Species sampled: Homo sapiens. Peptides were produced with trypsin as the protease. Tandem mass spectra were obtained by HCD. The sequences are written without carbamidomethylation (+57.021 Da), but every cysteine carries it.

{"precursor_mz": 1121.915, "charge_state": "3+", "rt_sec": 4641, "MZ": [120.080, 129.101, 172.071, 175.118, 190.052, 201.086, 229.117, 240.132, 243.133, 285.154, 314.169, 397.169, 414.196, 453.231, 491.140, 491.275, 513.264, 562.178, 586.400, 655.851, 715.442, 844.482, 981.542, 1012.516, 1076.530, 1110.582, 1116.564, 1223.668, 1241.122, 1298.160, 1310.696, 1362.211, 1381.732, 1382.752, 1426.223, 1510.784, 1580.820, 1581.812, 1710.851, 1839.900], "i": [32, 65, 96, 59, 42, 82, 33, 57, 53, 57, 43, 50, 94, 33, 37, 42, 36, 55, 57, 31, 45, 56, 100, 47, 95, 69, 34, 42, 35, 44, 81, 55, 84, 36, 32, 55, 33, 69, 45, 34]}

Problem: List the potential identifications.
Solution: (carb)-QLEVEKLELQSALEEAEASLEHEEGKILR, probability 0.99

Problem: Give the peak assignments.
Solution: 172.071 -> b1; 175.118 -> y1; 201.086 -> int EA; 229.117 -> int EV; 243.133 -> int LE; 285.154 -> b2; 314.169 -> int ALE; 397.169 -> b3-NH3; 414.196 -> b3; 491.275 -> y8 2+; 513.264 -> b4; 586.400 -> y5; 655.851 -> y11 2+; 715.442 -> y6; 844.482 -> y7; 981.542 -> y8; 1012.516 -> b8; 1110.582 -> y9; 1223.668 -> y10; 1241.122 -> y22 2+; 1310.696 -> y11; 1381.732 -> y12; 1426.223 -> y25 2+; 1510.784 -> y13; 1581.812 -> y14; 1710.851 -> y15; 1839.900 -> y16

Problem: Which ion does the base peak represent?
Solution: You are looking at y8 at m/z 981.542, which corresponds to the last 8 residues (HEEGKILR), charge 1+.

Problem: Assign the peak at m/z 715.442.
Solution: Assignment for m/z 715.442: y6, i.e. the last 6 residues (EGKILR), charge 1+.

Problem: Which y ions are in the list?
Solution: y1, y5, y6, y7, y8, y9, y10, y11, y12, y13, y14, y15, y16, y22 and y25.

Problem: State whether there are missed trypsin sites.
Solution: 2 altogether: after K6 and K26.